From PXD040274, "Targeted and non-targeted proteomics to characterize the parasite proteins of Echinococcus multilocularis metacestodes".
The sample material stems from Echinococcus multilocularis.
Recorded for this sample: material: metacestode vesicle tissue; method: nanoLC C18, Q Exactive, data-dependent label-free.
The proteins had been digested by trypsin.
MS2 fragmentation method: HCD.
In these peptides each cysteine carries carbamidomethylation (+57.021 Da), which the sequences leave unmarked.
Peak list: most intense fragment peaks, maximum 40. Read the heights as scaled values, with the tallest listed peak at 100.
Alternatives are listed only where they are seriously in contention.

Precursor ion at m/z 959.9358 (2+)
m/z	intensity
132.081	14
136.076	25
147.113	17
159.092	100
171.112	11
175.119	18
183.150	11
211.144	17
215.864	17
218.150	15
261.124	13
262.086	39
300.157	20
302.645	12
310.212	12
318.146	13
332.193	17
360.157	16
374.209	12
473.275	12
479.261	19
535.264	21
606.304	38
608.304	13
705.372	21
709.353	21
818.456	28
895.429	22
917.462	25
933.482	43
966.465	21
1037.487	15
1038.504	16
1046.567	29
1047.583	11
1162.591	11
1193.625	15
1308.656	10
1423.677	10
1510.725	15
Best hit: TCFSDDFIDLVASCLR (99%)
PTMs: only the fixed ones | Chemical formula: C82H127N21O28S2 | Precursor mass error: -1.6 ppm | Share of listed intensity explained: 35% | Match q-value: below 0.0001 | Observed mass: 1917.857 Da
Annotation: [(175.119, "y1"), (262.086, "b2"), (535.264, "y4"), (606.304, "y5"), (705.372, "y6"), (818.456, "y7"), (933.482, "y8"), (1046.567, "y9"), (1193.625, "y10"), (1308.656, "y11"), (1423.677, "y12"), (1510.725, "y13")]